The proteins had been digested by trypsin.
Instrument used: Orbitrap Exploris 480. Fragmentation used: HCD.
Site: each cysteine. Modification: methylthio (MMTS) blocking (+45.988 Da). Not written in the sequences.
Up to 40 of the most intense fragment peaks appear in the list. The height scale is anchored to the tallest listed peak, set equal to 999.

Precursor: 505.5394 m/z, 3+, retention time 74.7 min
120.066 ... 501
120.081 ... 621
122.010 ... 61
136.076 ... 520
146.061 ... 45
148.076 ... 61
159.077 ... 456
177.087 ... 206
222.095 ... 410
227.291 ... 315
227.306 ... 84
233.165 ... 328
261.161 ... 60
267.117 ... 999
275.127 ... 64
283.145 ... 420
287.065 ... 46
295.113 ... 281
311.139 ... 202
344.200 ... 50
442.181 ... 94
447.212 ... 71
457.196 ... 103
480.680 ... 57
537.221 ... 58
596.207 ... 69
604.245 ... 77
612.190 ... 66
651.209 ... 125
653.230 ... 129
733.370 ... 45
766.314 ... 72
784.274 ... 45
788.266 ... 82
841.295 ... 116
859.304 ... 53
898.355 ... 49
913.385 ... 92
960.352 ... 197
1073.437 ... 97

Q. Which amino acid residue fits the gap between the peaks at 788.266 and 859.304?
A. The residue matching the gap of 71.038 is alanine (A), residue mass 71.037.

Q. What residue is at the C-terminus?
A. It is threonine (T).

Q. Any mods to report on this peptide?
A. No reportable modification.

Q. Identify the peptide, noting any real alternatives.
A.
1. MYFLTAHHCGMGT [0.99]

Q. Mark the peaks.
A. 120.066 [y1], 120.081 [F immonium], 136.076 [Y immonium], 159.077 [y2-H2O], 177.087 [y2], 233.165 [int FL-CO], 261.161 [int FL], 267.117 [a2], 275.127 [int HH], 283.145 [int YF-CO], 287.065 [int HC], 295.113 [b2], 311.139 [int YF], 442.181 [b3], 447.212 [int TAHH], 480.680 [y9^2+], 537.221 [y10^2+], 604.245 [b10^2+], 651.209 [y6], 788.266 [y7], 841.295 [y8-H2O], 859.304 [y8], 960.352 [y9], 1073.437 [y10]

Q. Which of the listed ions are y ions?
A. y1, y2, y6, y7, y8, y9 and y10.

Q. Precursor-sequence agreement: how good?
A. Taking 505.5398 as the calculated m/z, the error equals -0.7 ppm.

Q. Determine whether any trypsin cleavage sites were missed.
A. None present.

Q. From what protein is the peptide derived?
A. Protease 1 (P15636, Achromobacter lyticus), residues 255 to 267.